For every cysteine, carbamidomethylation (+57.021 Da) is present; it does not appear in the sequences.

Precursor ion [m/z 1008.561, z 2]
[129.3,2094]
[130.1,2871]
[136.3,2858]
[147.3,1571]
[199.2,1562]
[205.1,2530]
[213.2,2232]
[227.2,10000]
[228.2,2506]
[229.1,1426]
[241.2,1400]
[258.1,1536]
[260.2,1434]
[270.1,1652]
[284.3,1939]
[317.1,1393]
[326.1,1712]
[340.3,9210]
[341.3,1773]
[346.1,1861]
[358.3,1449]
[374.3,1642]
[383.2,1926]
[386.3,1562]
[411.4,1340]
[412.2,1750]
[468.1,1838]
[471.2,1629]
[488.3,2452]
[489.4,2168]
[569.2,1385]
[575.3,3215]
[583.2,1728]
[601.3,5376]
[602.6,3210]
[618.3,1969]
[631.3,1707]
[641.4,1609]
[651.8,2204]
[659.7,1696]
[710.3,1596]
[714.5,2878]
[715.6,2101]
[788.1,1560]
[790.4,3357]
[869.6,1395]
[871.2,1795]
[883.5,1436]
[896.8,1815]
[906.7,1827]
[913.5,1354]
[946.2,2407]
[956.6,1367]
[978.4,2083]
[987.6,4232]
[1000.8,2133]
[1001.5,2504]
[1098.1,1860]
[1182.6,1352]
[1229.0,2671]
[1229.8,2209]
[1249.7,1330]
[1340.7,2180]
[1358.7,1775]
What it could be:
* LLLVGYESGNQQILNNIK 99%
PTMs: none
Calculated mass: 2015.1051 Da
Backbone bonds with an ion: 7 of 17
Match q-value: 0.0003
Source protein: Hopanoid biosynthesis associated radical SAM protein HpnJ (hpnJ, A0A1S1P5S0)
Observed mass: 2015.107 Da
Labelled peaks: a2 (199.2); b2 (227.2); y2 (260.2); b3 (340.3); y3 (374.3); a4 (411.4); y4-NH3 (471.2); y4 (488.3); y5 (601.3); b6-H2O (641.4); y6 (714.5); y12-NH3 (1340.7)

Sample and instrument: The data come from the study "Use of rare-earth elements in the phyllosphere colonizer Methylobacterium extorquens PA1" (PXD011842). The sample derives from Methylorubrum extorquens PA1. Recorded for this sample: strain: PA1; material: bacterial cells. Protease used: trypsin. Note that the data were acquired on Orbitrap Fusion with HCD fragmentation. Low-resolution MS/MS; allow 0.5 m/z on fragment masses.